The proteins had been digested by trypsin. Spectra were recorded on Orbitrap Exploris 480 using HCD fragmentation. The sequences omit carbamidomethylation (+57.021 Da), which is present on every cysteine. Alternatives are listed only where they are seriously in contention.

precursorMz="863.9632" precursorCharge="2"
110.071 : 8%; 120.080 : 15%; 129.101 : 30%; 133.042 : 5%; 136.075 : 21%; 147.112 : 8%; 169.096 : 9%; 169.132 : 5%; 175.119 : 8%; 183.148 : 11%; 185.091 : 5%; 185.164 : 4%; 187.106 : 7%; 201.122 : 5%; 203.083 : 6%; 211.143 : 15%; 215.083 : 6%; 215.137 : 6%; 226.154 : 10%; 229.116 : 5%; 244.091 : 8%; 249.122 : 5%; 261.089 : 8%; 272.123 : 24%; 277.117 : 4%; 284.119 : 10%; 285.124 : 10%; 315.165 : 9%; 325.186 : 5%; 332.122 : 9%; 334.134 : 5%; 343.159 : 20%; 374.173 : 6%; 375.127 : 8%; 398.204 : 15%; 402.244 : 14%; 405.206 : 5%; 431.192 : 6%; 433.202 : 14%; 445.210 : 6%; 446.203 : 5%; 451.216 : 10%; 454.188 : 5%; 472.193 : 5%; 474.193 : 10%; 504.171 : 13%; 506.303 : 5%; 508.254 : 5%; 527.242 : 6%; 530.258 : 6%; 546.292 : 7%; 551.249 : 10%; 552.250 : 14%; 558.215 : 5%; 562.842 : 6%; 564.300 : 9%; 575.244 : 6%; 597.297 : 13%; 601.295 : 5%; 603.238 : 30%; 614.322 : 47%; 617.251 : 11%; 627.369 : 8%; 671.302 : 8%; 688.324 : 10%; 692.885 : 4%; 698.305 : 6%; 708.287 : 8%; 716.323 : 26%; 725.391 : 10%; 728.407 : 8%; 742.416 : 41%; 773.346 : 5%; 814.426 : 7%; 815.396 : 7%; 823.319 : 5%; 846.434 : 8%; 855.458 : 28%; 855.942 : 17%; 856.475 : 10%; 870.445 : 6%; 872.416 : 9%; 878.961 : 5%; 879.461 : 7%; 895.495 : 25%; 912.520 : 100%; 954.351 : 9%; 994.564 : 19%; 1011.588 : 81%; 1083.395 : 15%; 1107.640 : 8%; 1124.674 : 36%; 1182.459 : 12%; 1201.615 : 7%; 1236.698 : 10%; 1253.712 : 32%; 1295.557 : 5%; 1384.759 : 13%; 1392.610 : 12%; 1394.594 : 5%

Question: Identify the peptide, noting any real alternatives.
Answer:
1) VGDAMEIVGIKPDRLN	99%

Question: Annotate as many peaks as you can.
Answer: {"a2": 129.101, "AM internal": 203.083, "KP internal": 226.154, "y2-NH3": 229.116, "GDA internal": 244.091, "ME internal": 261.089, "b3": 272.123, "a4": 315.165, "b4": 343.159, "MEI internal": 374.173, "y3": 402.244, "AMEI internal": 445.210, "a5": 446.203, "b5": 474.193, "y9²⁺": 506.303, "y10²⁺": 562.842, "a6": 575.244, "y5-NH3": 597.297, "b6": 603.238, "y5": 614.322, "y11²⁺": 627.369, "y12²⁺": 692.885, "b7-H2O": 698.305, "b7": 716.323, "y6-NH3": 725.391, "y13²⁺": 728.407, "y6": 742.416, "y15²⁺": 814.426, "b8": 815.396, "parent-NH3²⁺": 855.458, "b9": 872.416, "y8-NH3": 895.495, "y8": 912.520, "y9-NH3": 994.564, "y9": 1011.588, "y10-NH3": 1107.640, "y10": 1124.674, "y11-NH3": 1236.698, "y11": 1253.712, "y12": 1384.759}

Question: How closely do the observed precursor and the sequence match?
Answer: Computed m/z 863.9615, giving +2.0 ppm error.

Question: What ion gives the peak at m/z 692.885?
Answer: The ion y12²⁺ gives the peak at m/z 692.885; it corresponds to the last 12 residues (MEIVGIKPDRLN), charge 2+.

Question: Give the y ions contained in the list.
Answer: y3, y5, y6, y8, y9, y10, y11, y12, y13 and y15.